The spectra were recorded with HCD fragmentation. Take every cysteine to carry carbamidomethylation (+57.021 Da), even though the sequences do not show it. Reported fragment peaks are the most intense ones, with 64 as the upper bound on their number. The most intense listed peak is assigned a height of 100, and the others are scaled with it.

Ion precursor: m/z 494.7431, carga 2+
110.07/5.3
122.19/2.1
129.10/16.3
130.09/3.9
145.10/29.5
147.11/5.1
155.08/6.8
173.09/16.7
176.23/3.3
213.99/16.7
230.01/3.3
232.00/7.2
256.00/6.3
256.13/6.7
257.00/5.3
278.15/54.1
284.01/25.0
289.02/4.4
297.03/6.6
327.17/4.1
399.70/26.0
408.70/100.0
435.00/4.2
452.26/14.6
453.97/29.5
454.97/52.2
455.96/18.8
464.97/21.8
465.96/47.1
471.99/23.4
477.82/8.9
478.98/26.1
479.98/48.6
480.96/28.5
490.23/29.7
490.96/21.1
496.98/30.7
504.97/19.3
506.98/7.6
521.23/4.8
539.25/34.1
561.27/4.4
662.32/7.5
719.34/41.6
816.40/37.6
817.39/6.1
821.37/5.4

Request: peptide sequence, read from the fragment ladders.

From precursor m/z 494.7431 and charge 2+, the neutral mass comes to 987.472 Da.

The y series is read from the C-terminus and starts from water plus a proton (19.018):
y1 147.11: +128.09 = K
y2 278.15: +131.04 = M
y4 490.23: +212.08 = tentatively D + P, order unknown
y5 561.27: +71.04 = A
y6 662.32: +101.05 = T
y7 719.34: +57.02 = G
y8 816.40: +97.06 = P
MH+ - last y ion: 172.08 = tentatively A + T, order unknown

Take a proton (1.007) as the start and read the b series from the N-terminus:
b2 173.09: +172.08 = tentatively A + T, order unknown
b4 327.17: +154.08 = tentatively G + P, order unknown

Result: [gap 172.08]PGTA[gap 212.08]MK, incomplete where a mass is shown.

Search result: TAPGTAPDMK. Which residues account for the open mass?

172.08: TA, 172.085 by calculation
212.08: PD, 212.080 by calculation
Total: 987.470 Da calculated, 987.472 Da from the precursor.

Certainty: 0.99
Labelled peaks: 129.10 -> y1-H2O; 130.09 -> y1-NH3; 145.10 -> a2; 147.11 -> y1; 155.08 -> b2-H2O; 173.09 -> b2; 256.13 -> int PGT; 278.15 -> y2; 327.17 -> b4; 399.70 -> y8-H2O(2+); 408.70 -> y8(2+); 490.23 -> y4; 539.25 -> int PGTAPD; 561.27 -> y5; 662.32 -> y6; 719.34 -> y7; 816.40 -> y8